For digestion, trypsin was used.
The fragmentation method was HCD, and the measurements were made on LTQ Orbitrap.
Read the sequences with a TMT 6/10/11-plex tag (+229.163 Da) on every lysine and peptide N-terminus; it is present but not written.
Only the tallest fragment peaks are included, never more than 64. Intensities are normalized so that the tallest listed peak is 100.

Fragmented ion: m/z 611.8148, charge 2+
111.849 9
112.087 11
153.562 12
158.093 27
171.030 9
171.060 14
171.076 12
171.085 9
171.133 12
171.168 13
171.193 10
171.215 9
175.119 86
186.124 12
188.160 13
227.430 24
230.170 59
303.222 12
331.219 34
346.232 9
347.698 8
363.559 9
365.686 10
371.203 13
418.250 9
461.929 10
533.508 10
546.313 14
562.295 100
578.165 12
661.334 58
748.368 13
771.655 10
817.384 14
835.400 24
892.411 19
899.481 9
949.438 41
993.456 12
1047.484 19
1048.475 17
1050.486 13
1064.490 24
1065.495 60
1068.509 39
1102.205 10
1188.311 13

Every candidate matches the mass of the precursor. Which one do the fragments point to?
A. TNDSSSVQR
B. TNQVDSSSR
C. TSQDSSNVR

Candidate C. Compare the matched b and y ions: 3 for A, 3 for B and 10 for C.

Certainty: very high
Matched peaks:
175.119	y1+
562.295	y5+
892.411	y8+
331.219	b1+
418.250	b2+
546.313	b3+
661.334	b4+
748.368	b5+
835.400	b6+
949.438	b7+
158.093	y1-NH3+
371.203	y3-NH3+
817.384	b6-H2O+
303.222	a1+
112.087	R-NH3 immonium
230.170	whole tag